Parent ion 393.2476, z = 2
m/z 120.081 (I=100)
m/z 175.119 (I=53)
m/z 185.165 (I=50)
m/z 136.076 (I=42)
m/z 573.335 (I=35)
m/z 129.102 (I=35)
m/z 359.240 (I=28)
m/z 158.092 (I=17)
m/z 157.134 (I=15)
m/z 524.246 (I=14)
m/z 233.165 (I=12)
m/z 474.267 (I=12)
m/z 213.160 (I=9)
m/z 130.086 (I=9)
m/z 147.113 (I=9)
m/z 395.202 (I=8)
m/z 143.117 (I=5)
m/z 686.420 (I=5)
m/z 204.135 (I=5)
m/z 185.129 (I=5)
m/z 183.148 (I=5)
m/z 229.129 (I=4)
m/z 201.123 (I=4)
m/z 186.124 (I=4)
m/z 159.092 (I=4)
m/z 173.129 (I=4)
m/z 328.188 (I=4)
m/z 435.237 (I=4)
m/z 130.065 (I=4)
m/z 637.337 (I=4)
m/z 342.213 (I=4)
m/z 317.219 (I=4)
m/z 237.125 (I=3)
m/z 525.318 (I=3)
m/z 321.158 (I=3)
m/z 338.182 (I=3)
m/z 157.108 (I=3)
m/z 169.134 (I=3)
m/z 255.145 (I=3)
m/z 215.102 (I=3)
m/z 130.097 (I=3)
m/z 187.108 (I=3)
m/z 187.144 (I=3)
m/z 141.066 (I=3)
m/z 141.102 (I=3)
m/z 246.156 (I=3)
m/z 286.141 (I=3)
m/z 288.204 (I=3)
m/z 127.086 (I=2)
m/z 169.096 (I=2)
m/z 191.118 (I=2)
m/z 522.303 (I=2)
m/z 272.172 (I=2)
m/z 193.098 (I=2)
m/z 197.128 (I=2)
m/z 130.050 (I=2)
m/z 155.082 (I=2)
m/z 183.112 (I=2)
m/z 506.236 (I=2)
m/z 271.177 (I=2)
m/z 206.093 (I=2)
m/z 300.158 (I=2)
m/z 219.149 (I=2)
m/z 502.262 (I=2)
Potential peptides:
  VIVDLAR [confident, 98%]
Chemical formula: C35H64N10O10; Calculated monoisotopic mass: 784.4807 Da; Precursor mass error: -0.1 ppm; Intensity explained: 38%; Residues whose order the peaks leave open: none
Ions assigned: y1 at 175.119, y2 at 246.156, y3 at 359.240, y4 at 474.267, y5 at 573.335, y6 at 686.420, b2 at 213.160, y1-H2O at 157.108, y1-NH3 at 158.092, y2-NH3 at 229.129, y3-NH3 at 342.213, a2 at 185.165, internal DLA at 300.158, internal IVD at 328.188

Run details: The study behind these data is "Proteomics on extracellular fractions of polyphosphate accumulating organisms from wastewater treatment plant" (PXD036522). Recorded for this sample: organism: polyphosphate accumulating organism enrichment (Ca. Accumulibacter, Dechloromonas); material: extracellular polymeric substances of enrichment biomass; treatment: 13C-acetate labelling; medium: mineral medium with acetate and yeast extract; setting: anaerobic-aerobic sequencing batch reactor, end of aerobic phase; extract: alkaline EPS extraction (0.1 M NaOH, 80 °C). The peptides result from digestion with trypsin. Instrument used: Q Exactive. Fragmentation used: HCD.